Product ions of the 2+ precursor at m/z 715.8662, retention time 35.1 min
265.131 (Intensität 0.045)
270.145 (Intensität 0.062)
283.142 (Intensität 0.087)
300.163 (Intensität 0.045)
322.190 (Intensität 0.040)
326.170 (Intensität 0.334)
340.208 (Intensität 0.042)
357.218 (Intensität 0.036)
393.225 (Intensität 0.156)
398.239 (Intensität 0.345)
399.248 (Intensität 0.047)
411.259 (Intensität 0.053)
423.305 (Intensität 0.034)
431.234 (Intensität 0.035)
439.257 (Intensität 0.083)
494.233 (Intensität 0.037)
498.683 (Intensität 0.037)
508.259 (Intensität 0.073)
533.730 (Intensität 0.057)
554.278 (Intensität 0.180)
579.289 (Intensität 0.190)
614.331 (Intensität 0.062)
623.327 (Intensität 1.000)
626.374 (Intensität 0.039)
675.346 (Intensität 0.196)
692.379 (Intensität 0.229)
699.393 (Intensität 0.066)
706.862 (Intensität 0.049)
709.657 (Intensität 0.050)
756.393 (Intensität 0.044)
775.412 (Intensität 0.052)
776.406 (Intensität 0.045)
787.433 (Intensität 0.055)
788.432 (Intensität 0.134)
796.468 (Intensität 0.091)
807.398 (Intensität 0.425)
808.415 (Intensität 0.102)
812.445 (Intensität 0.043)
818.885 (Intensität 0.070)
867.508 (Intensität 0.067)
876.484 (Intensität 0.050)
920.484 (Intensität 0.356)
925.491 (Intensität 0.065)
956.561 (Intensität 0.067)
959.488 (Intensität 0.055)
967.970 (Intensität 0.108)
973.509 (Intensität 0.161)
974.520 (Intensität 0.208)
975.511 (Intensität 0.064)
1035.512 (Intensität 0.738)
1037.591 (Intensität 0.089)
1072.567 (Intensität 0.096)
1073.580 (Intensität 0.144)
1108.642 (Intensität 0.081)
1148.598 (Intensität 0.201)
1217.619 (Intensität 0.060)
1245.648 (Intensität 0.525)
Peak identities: 322.190 is y2, 393.225 is y3, 579.289 is y5, 692.379 is y6, 807.398 is y7, 920.484 is y8, 1035.512 is y9, 1148.598 is y10, 1245.648 is y11, 623.327 is y11++, 283.142 is b3, 675.346 is y6-NH3, 265.131 is b3-H2O, 706.862 is precursor-H2O++, 326.170 is int PLD, 439.257 is int PLDL
Proposed peptide: NAPLDLDLADAFR
Conf.: almost certain
PTMs: none
Intensity explained: 59%
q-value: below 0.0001
Protein: Sigma-54 dependent transcriptional regulator (MXAN_5680, Q1D0K5)
Residues: 589-601
Organism: Myxococcus xanthus

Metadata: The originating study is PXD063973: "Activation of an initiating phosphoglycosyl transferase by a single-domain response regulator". The material is from Myxococcus xanthus DK 1622. The sample: strain: DK1622 background; material: cells. Peptides were produced with trypsin as the protease. Peptides were fragmented with HCD and the spectra were recorded on Orbitrap Exploris 480.